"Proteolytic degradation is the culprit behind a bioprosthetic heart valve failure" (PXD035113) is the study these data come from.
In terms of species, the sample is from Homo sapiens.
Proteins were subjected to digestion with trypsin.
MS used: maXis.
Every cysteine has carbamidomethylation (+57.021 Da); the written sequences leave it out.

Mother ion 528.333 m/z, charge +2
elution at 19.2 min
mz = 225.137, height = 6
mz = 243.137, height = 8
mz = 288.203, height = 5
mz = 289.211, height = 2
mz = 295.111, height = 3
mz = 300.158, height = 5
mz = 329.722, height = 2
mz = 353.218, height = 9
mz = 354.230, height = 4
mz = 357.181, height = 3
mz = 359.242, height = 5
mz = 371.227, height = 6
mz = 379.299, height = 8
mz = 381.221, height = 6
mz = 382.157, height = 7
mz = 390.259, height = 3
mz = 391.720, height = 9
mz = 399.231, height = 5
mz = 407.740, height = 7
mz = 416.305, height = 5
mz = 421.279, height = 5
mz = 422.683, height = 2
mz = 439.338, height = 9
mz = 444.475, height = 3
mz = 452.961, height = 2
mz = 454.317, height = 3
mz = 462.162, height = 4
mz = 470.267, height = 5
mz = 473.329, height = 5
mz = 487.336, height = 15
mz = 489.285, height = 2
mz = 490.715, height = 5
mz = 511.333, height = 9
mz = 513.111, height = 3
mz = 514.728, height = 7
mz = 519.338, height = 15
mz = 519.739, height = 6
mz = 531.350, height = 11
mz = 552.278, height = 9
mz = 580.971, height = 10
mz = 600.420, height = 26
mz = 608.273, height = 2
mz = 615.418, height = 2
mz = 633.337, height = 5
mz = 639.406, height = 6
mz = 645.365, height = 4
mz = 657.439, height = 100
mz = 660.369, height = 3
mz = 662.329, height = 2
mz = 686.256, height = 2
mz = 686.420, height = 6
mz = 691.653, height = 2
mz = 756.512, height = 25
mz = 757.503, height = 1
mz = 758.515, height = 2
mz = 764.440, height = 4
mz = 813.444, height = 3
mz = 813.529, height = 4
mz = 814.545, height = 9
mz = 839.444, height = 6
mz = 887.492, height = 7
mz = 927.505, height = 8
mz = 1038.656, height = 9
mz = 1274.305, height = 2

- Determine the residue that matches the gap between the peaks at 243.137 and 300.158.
  It works out to 57.021, which fits glycine (G) (residue mass 57.021).

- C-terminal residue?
  Lysine, i.e. K.

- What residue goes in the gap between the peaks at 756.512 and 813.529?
  Here the gap is 57.017, a match for glycine (G) with its residue mass of 57.021.

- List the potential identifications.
  ELGVGIALRK
Estimated probability: 99%

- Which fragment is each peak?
  b2 243.137, b3 300.158, b4 399.231, y3 416.305, internal-IALR 454.317, y4 487.336, y5 600.420, y6 657.439, y7 756.512, y8 813.529